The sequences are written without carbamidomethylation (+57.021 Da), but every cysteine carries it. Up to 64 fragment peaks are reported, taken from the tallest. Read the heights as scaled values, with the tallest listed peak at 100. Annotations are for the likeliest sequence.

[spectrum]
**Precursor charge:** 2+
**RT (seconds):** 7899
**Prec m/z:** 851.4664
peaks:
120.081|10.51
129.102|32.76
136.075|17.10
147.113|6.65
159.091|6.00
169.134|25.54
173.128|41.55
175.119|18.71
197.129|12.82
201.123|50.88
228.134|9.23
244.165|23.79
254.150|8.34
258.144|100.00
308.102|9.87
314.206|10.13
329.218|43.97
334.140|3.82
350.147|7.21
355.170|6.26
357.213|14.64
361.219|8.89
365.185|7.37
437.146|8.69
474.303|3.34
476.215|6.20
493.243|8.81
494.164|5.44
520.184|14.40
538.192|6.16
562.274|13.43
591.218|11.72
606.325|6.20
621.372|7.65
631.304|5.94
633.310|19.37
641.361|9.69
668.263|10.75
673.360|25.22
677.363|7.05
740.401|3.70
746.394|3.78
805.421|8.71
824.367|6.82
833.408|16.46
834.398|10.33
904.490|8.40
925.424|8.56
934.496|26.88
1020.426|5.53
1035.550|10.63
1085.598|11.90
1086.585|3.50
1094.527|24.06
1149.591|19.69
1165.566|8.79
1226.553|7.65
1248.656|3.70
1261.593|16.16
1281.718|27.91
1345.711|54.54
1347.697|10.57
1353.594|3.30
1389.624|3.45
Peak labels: y1 +K 147.11, y3 +AM[Oxidation] 365.19, y4 +Q 493.24, y5 +I 606.33, y6 +A 677.36, y7 +Q 805.42, y8 +V 904.49, y11 +GST 1149.59, y12 +V 1248.66, y13 +P 1345.71, y13(2+) 673.36, b2 +SL 201.12, b3 +G 258.14, b4 +V 357.21, y1-H2O 129.10, y4-NH3 476.22, y11-CH4SO 1085.60, y13-CH4SO 1281.72, y13-CH4SO(2+) 641.36, a2 173.13, a4 329.22, int GVP 254.15
Top candidate: SLGVPVGSTVQAIQAM[Oxidation]K (near certain, 99%)
Modifications: oxidation on M16
Formula: C73H128N20O24S
Mass error: +3.0 ppm
Explained intensity: 53%
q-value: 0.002
Measured neutral mass: 1700.918 Da
Termini: one end was not made by the enzyme
Order not fixed by the main ion series: S1-L2, G7-T9, A15-M16

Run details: Proteolytic enzyme: trypsin. Recorded with HCD fragmentation (instrument: Q Exactive).